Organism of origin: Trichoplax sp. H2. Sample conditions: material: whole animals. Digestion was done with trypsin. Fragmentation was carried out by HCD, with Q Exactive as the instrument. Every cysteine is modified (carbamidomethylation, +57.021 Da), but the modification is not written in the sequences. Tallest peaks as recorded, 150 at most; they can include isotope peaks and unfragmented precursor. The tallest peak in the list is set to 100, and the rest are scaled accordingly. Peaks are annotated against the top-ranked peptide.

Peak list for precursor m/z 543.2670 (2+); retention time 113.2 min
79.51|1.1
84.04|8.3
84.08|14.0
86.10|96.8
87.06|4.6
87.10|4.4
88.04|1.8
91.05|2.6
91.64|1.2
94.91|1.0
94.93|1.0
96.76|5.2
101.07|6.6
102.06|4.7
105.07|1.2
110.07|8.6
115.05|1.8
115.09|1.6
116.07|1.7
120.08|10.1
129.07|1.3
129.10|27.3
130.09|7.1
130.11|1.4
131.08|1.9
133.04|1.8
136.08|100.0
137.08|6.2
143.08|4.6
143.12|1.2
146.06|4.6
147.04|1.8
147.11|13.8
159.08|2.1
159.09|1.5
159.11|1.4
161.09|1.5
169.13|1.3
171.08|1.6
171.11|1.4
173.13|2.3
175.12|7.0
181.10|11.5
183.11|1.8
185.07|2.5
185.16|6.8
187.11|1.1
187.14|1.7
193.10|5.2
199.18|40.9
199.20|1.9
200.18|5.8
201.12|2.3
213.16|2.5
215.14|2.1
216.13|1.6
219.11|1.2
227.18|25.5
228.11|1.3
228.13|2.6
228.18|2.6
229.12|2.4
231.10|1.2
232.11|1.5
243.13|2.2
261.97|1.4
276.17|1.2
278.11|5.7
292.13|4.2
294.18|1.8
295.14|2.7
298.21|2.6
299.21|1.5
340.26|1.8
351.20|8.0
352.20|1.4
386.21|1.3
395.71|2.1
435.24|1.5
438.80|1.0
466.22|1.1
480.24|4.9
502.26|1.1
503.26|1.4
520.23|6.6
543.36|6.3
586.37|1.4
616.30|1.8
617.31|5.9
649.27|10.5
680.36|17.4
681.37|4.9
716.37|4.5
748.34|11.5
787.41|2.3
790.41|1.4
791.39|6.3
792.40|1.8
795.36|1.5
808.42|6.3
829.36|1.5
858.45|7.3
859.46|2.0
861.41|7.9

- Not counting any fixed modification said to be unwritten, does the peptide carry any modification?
  None.

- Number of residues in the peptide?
  10 amino acid residues.

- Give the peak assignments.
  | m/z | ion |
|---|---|
| 147.11 | y1+ |
| 294.18 | y2+ |
| 351.20 | y3+ |
| 480.24 | y4+ |
| 680.36 | y6+ |
| 808.42 | y7+ |
| 115.05 | b2+ |
| 278.11 | b3+ |
| 129.10 | y1-H2O+ |
| 130.09 | y1-NH3+ |
| 276.17 | y2-H2O+ |
| 790.41 | y7-H2O+ |
| 791.39 | y7-NH3+ |
| 395.71 | y7-H2O++ |
| 87.06 | a2+ |
| 173.13 | internal SI-CO |
| 183.11 | internal SI-H2O |
| 201.12 | internal SI |
| 215.14 | internal IE-CO |
| 243.13 | internal IE |
| 292.13 | internal YQ |
| 84.04 | imm E-H2O |
| 84.08 | imm K-NH3 |
| 86.10 | imm L/I |
| 101.07 | imm Q |
| 102.06 | imm E |
| 120.08 | imm F |
| 136.08 | imm Y |
| 87.10 | imm L/I M+1 |
| 130.11 | y1-H2O+ M+1 |
| 137.08 | imm Y M+1 |
| 352.20 | y3+ M+1 |
| 681.37 | y6+ M+1 |
| 792.40 | y7-NH3+ M+1 |

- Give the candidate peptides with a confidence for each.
  GGYQSIEGFK, probability 99%

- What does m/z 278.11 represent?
  Peak m/z 278.11 -> b3+: the first 3 residues (GGY), charge 1+.